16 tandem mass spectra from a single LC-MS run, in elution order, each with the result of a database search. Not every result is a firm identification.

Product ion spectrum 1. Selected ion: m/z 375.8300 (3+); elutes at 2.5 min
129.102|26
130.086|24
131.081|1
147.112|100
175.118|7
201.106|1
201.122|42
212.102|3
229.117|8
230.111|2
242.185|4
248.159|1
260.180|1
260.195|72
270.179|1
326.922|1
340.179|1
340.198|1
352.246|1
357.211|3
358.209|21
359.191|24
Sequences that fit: none found

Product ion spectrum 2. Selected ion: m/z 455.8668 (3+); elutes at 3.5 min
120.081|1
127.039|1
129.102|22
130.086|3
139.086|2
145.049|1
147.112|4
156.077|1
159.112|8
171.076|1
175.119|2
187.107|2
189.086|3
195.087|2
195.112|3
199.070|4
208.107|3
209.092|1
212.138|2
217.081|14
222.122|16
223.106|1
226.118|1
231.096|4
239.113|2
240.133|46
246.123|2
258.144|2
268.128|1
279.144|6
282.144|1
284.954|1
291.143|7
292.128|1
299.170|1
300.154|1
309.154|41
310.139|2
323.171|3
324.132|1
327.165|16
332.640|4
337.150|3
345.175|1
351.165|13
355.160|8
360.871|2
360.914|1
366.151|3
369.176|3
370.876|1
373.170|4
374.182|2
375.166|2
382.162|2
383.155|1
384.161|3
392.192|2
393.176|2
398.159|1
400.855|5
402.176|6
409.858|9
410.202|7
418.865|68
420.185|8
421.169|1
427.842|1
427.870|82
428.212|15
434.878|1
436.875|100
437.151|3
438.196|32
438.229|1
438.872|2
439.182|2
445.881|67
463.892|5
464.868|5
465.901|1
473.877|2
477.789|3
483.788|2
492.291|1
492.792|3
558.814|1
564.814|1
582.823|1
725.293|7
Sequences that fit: unassigned

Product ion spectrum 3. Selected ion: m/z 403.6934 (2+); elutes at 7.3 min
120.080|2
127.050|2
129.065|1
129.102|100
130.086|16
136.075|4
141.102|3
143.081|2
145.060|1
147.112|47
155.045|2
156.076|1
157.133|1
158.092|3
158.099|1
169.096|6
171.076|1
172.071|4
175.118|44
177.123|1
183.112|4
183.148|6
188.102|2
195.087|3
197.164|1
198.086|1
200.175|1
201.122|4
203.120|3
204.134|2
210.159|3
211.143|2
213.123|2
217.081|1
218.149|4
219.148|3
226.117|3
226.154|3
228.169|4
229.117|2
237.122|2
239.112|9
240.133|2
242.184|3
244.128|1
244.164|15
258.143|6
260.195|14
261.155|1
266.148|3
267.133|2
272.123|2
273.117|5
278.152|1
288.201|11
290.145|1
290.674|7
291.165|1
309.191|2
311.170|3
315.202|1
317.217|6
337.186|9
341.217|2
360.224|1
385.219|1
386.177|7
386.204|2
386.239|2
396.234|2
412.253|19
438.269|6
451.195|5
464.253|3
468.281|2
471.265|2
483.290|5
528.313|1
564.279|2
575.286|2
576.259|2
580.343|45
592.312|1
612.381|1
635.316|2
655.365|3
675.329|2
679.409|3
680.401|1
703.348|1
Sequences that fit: {"GNAIC[Carbamidomethyl]SGK": "leaning"}
What each peak is: 129.102 is y1-H2O, 130.086 is y1-NH3, 147.112 is y1, 155.045 is b2-NH3, 172.071 is b2, 204.134 is y2, 291.165 is y3, 451.195 is y4, 564.279 is y5, 635.316 is y6

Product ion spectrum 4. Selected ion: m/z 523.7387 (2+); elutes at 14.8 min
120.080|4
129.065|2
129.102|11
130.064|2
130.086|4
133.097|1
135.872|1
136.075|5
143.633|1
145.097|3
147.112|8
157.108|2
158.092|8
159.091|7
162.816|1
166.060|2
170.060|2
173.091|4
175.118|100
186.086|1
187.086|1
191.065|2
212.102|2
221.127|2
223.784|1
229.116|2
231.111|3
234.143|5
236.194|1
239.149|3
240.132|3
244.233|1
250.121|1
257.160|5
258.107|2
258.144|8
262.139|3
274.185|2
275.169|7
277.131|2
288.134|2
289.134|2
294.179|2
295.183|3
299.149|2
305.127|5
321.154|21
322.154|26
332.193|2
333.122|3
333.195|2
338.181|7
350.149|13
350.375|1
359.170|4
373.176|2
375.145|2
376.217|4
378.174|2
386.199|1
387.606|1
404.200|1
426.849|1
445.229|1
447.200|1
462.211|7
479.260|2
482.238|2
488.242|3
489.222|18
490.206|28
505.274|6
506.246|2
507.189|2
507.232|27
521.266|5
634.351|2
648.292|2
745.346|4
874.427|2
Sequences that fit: none found

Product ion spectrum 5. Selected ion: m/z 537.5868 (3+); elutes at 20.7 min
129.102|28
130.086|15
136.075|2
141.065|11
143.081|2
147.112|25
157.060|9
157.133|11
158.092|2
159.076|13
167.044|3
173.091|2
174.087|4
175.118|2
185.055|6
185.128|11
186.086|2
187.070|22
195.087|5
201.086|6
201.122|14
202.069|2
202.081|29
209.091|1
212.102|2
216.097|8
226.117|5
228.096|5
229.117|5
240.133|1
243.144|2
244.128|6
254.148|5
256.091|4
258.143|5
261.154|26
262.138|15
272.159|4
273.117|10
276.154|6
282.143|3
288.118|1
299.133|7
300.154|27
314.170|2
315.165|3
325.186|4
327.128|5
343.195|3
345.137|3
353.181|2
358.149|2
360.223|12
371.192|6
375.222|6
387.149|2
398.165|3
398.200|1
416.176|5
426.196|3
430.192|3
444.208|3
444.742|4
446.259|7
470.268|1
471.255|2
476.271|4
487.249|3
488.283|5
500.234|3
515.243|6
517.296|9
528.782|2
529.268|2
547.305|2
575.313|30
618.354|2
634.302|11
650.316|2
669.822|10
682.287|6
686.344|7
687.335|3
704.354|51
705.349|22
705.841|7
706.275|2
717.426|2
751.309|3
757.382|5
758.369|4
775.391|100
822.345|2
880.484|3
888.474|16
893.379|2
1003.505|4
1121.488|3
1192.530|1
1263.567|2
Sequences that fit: not identified
A peptide near this m/z would explain some peaks: ADIAESQVNK/2 at m/z 537.77, with 147.112 is y1, 187.070 is b2, 261.154 is y2, 300.154 is b3, 360.223 is y3, 371.192 is b4, 488.283 is y4, 500.234 is b5, 575.313 is y5, 704.354 is y6, 775.391 is y7, 888.474 is y8, 1003.505 is y9

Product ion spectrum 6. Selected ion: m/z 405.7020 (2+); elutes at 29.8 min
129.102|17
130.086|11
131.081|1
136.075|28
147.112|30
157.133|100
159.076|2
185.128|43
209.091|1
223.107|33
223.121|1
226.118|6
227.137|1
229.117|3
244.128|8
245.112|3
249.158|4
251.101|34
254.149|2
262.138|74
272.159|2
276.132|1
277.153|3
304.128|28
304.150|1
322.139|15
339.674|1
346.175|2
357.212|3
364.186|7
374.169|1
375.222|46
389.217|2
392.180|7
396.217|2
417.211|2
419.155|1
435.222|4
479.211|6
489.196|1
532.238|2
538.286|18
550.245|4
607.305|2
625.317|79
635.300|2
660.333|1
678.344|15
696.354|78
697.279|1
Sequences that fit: no peptide assigned

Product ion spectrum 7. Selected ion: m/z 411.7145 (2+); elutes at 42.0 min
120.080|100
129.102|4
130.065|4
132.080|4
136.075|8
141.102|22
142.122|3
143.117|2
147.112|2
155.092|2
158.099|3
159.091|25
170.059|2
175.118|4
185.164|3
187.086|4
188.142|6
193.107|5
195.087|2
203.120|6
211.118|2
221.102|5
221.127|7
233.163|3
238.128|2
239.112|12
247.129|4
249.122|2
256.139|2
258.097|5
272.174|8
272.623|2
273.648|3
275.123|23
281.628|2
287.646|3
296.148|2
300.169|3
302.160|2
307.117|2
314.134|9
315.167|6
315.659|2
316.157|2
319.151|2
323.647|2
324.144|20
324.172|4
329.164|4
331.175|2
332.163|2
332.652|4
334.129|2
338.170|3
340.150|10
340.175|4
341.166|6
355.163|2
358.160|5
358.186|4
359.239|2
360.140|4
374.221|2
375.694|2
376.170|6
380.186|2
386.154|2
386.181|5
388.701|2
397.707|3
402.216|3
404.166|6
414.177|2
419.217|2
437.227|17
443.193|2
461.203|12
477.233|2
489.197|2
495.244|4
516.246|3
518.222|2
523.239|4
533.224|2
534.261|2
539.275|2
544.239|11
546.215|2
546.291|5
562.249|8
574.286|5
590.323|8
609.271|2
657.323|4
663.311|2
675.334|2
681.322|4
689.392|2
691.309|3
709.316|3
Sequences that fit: no reliable match

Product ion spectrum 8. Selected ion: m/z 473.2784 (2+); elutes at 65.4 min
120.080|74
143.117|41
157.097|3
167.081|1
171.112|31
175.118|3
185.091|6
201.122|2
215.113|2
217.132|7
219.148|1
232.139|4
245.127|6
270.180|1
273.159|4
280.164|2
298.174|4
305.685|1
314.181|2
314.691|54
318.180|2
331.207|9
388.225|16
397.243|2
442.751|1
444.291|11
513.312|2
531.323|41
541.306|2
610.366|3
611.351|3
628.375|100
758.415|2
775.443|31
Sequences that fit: no reliable match

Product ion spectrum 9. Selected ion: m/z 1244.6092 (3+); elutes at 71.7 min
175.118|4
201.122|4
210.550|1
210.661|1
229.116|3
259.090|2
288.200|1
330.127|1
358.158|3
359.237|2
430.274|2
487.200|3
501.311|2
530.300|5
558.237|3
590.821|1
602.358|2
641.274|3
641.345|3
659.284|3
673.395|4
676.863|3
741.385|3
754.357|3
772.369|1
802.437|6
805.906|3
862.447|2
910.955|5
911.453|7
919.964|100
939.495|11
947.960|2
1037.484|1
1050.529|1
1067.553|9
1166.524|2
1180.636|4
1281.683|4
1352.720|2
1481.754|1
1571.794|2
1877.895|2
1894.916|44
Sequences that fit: none found

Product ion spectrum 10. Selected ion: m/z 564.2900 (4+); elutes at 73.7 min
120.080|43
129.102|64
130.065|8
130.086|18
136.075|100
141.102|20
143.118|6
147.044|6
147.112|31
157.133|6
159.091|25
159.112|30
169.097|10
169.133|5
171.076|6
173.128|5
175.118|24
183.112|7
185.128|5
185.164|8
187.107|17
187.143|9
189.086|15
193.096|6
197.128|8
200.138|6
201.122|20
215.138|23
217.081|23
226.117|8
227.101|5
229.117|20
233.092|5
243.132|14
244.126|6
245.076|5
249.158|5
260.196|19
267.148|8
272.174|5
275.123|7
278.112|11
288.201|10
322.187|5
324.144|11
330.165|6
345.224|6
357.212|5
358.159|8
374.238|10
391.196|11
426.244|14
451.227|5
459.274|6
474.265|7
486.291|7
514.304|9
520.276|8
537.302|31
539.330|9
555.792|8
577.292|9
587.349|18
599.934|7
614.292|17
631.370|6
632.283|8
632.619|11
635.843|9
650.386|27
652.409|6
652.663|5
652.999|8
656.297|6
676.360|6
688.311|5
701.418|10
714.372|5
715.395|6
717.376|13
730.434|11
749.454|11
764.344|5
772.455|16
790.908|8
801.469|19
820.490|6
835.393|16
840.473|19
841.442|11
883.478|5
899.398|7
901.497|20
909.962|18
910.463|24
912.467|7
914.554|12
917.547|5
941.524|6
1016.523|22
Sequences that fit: none found

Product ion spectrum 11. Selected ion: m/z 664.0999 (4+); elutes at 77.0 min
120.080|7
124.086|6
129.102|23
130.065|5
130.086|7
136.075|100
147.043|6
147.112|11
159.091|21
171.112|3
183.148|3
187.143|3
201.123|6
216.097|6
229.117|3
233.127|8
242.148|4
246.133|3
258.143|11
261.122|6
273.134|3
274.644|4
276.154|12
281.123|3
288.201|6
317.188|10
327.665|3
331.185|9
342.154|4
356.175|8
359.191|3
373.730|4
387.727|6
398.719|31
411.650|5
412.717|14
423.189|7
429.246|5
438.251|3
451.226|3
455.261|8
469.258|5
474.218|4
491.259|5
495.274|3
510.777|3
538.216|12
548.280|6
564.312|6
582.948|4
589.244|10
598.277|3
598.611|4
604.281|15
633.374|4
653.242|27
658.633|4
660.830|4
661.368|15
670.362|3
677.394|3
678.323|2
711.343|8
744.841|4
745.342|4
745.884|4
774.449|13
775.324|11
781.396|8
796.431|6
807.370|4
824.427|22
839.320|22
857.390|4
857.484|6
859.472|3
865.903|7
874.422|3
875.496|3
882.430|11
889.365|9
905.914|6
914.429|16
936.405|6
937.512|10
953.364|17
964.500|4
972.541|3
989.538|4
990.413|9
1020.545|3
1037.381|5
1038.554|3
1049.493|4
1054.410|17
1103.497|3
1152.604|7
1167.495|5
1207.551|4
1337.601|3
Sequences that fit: no reliable match

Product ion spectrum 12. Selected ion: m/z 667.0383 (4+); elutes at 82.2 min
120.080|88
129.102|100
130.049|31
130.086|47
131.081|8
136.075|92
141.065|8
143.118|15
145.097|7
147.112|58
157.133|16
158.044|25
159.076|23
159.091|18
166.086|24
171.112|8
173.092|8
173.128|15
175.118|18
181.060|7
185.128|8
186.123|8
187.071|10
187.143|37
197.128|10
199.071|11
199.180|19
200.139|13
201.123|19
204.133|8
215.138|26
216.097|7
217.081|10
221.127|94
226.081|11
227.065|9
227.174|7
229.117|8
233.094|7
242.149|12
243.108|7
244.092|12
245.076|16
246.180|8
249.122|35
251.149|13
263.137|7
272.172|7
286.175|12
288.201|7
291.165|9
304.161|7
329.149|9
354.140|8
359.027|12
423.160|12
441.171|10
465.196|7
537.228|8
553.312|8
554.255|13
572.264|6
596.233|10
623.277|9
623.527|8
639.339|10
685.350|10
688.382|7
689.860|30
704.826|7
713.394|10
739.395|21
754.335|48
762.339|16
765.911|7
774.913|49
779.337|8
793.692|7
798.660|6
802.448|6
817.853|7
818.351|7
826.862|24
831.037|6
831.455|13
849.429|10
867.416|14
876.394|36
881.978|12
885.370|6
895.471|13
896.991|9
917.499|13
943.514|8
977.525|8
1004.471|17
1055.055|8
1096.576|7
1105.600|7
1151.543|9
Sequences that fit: unknown

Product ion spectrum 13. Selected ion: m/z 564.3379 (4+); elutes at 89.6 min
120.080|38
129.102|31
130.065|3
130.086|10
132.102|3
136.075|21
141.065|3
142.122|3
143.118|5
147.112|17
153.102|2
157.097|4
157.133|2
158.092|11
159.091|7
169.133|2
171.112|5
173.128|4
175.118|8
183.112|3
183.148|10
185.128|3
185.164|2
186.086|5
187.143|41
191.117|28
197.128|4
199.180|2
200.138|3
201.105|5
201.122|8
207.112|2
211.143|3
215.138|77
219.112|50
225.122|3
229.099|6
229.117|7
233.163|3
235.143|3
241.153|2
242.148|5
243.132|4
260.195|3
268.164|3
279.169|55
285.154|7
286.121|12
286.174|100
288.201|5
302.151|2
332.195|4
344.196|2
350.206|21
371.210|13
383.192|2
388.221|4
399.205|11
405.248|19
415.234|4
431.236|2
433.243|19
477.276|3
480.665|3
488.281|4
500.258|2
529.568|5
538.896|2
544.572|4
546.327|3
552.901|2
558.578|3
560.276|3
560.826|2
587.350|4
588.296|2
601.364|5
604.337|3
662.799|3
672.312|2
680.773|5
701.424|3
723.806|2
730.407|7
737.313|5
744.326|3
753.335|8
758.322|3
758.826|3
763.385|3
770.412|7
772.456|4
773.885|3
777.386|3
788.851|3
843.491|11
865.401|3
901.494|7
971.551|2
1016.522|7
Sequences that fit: unidentified

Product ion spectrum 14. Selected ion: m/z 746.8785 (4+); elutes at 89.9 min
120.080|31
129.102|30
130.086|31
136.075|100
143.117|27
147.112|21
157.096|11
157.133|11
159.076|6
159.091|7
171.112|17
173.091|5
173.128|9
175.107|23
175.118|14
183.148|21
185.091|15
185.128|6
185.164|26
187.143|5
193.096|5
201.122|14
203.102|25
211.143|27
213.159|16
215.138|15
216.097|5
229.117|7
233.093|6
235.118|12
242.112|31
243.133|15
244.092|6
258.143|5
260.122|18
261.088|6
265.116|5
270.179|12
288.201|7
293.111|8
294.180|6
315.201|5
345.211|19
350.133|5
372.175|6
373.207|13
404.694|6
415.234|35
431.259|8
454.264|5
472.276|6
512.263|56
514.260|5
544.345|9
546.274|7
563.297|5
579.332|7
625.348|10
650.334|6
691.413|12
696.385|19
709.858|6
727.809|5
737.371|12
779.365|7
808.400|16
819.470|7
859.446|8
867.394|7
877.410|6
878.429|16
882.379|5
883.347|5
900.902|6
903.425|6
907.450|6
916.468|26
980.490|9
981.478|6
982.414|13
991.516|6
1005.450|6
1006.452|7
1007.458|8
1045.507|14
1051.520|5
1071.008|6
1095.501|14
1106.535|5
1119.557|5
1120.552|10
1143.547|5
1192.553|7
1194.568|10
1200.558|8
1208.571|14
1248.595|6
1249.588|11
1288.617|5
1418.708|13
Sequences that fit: unidentified

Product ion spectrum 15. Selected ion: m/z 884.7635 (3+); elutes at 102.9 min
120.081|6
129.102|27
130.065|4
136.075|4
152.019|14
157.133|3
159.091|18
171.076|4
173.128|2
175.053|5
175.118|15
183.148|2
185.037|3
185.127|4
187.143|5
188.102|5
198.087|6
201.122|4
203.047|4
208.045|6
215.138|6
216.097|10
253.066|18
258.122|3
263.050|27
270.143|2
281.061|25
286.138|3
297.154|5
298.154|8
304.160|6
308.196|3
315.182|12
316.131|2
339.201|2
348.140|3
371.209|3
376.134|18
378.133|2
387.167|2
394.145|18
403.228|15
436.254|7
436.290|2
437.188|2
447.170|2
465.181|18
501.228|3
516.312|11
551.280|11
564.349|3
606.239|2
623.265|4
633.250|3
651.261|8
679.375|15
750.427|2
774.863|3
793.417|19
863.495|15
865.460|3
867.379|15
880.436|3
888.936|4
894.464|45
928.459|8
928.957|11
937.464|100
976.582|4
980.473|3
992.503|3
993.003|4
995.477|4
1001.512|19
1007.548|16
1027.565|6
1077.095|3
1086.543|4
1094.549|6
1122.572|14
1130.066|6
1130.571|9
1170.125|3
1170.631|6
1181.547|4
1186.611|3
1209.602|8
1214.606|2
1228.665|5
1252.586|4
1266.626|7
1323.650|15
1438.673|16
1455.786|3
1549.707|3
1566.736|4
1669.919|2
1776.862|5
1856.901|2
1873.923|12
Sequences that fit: unknown
A peptide near this m/z would explain some peaks: NTVGEVGDVITIQVHDIPGPPTGPIK/3 at m/z 885.15, with 216.097 is b2, 501.228 is b5, 863.495 is y9, 976.582 is y10, 1228.665 is y12, 1455.786 is y14, 1669.919 is y16

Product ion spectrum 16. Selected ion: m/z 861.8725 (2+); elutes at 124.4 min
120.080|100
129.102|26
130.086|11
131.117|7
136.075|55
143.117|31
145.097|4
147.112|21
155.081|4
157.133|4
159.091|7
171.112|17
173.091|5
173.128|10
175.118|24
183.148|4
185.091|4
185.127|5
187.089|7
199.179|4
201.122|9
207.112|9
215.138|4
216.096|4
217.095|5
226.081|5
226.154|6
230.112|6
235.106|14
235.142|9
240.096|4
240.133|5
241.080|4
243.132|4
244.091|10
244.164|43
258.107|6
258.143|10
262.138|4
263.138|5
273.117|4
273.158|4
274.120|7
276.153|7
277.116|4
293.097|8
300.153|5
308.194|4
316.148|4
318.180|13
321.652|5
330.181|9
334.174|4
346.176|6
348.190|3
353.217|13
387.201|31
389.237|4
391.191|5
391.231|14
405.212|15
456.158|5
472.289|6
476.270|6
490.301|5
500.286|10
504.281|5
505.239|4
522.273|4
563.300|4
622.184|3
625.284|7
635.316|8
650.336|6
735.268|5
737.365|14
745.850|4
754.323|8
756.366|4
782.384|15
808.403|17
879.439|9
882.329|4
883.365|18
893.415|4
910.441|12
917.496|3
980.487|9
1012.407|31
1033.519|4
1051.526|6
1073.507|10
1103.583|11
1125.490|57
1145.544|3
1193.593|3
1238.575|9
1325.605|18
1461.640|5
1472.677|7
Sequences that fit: unidentified

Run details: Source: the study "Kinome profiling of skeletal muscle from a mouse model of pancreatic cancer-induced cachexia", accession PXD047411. Sample: Mus musculus. The study examines how pancreatic cancer-induced cachexia changes the active kinome of skeletal muscle. Mice received orthotopic pancreatic cancer cells or a sham surgery. Quadriceps muscle was collected when tumour-bearing mice showed cachexia and was profiled by kinase inhibitor bead enrichment and LC-MS/MS. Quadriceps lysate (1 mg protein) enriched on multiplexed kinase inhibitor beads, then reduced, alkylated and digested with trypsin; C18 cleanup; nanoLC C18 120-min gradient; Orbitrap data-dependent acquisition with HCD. Conditions of this sample: strain: C57BL/6J; material: quadriceps muscle; extract: multiplexed kinase inhibitor bead enrichment. Cleaved with trypsin. Spectra were acquired by HCD fragmentation; the instrument was Q Exactive HF.